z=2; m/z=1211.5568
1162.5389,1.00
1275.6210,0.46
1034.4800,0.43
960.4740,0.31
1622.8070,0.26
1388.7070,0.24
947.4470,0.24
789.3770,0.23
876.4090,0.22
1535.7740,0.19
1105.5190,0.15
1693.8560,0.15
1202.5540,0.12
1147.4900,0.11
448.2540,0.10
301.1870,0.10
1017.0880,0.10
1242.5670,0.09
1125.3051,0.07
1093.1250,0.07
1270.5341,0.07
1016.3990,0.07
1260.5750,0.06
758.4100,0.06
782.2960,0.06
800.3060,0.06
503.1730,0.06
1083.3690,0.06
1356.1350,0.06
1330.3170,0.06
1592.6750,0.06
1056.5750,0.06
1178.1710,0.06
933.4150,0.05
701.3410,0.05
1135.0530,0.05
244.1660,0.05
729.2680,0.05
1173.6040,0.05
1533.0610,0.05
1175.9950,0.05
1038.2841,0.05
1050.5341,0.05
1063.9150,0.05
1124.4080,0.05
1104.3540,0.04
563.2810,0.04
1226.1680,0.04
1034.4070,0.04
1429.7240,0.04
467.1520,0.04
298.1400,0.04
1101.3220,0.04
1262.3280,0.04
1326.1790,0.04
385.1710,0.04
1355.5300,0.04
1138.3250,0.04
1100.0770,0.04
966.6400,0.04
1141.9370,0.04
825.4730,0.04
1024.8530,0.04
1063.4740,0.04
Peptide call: GSGDDAPEASFLLGASASPEDFGPK
Match probability: 0.99
Modifications: none
Precursor error: +0.8 ppm
Protein: AP2 domain transcription factor AP2XI-2 (AP2XI2, A0A125YJB8)
Position in protein: 1868-1892
Organism: Toxoplasma gondii
Measured neutral mass: 2421.099 Da
Stretches of unproven order: G1-A6, P7-E8, P19-E20, P24-K25
Annotated peaks: 1162.5389 (y12); 1275.6210 (y13); 1034.4800 (y10); 960.4740 (y19(2+)); 1622.8070 (y16); 1388.7070 (y14); 947.4470 (y9); 789.3770 (y7); 876.4090 (y8); 1535.7740 (y15); 1105.5190 (y11); 1693.8560 (y17); 1202.5540 (precursor-18(2+)); 1147.4900 (b12); 448.2540 (y4); 301.1870 (y3); 1242.5670 (b13-18); 1016.3990 (b11-18); 1260.5750 (b13); 782.2960 (b9-18); 800.3060 (b9); 503.1730 (b6); 244.1660 (y2); 729.2680 (b8); 563.2810 (y5); 1034.4070 (b11); 298.1400 (internal APE); 385.1710 (internal PEAS)

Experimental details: The sample material stems from Toxoplasma gondii ME49. The digesting enzyme was trypsin.